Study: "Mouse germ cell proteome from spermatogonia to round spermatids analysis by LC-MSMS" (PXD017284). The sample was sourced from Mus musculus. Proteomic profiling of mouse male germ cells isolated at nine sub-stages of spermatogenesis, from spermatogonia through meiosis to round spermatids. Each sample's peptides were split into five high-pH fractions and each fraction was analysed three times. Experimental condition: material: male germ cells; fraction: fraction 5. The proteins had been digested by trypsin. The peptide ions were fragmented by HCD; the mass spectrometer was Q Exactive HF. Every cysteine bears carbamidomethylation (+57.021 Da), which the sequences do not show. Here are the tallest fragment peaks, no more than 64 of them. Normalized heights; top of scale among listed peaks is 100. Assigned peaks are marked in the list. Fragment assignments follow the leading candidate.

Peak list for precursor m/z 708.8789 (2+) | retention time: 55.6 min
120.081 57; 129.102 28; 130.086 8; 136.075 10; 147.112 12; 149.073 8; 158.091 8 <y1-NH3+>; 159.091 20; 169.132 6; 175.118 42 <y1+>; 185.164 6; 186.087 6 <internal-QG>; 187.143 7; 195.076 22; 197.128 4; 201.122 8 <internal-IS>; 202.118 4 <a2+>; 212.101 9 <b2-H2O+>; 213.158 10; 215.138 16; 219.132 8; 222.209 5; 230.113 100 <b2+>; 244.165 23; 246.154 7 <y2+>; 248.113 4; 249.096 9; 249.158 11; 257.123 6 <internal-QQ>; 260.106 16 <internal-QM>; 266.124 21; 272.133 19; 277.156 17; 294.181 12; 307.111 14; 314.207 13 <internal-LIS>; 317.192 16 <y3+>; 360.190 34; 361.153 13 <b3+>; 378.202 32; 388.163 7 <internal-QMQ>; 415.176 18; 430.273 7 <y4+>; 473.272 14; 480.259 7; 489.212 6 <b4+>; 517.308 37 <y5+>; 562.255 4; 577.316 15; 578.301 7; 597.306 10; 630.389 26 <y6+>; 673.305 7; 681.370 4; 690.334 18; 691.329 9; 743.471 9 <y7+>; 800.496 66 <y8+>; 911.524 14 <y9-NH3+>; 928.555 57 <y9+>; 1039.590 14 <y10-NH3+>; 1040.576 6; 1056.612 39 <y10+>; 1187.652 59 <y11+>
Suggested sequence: TQMQQGLISIAAR [99%]
Molecular formula: C59H105N19O19S
Theoretical neutral mass: 1415.7555 Da
Share of listed intensity explained: 52%
Bonds covered: 11 of 12
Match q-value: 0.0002
From protein: Ral GTPase-activating protein subunit alpha-1 (Ralgapa1, Q6GYP7)
Taxon: Mus musculus
Order taken from the database: T1-Q2